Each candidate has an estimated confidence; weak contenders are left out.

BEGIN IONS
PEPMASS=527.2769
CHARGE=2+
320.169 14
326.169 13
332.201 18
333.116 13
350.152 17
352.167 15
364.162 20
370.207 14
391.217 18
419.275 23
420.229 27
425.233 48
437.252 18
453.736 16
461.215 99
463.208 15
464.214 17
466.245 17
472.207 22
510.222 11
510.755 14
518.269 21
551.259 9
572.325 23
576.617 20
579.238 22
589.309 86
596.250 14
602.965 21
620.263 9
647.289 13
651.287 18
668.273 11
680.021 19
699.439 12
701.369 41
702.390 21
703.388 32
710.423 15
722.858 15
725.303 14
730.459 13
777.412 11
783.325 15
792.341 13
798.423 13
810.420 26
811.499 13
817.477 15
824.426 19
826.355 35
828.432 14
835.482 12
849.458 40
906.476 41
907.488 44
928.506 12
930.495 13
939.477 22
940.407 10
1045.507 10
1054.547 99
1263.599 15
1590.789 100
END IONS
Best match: FGFIKPGC[+57.0215]K
Posterior probability: 99%
Calculated monoisotopic mass: 1052.5477 Da
Explained intensity: 26%
Backbone bonds with an ion: 6 of 8
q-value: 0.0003
Organism: Mus musculus
Residues whose order the peaks leave open: G7-K9
Fragment annotation: b3 at 352.167, y3 at 364.162, y7++ at 425.233, y4 at 461.215, p-H2O++ at 518.269, y5 at 589.309, y6 at 702.390, y7 at 849.458, y8 at 906.476

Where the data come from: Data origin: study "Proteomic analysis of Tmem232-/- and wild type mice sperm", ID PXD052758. The specimen is from Mus musculus. Experimental condition: material: sperm from caudal epididymis; time: 8 weeks old; multiplexed genotypes: Tmem232 knockout and wild type. Cleavage enzyme: trypsin. Instrument: timsTOF Pro. Fragment peaks have been charge-reduced to 1+ wherever their charge could be determined.